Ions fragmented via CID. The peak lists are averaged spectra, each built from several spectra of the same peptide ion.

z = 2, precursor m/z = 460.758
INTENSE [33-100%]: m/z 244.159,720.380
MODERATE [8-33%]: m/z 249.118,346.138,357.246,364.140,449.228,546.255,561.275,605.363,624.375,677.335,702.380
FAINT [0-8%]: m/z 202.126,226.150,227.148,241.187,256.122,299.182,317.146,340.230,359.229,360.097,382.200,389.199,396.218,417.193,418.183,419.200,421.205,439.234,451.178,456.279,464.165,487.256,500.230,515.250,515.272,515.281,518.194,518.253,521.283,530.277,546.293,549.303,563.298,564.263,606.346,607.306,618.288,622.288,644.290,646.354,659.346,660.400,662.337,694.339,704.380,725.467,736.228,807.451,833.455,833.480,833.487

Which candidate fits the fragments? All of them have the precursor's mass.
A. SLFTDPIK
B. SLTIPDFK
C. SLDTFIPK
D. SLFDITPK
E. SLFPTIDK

C, sequence SLDTFIPK. Matched b and y fragment ions: 5 for A, 2 for B, 8 for C, 4 for D and 3 for E.

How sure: near certain, 99%
Fragment matches:
720.38	y6
244.16	y2
364.14	int DTF
346.14	int DTF-18
605.36	y5
357.25	y3
702.38	y6-18
677.34	b6
546.26	b5-18
249.12	int TF
833.48	y7
564.26	b5
226.15	y2-18
389.20	a4
340.23	y3-17
659.35	b6-18
417.19	b4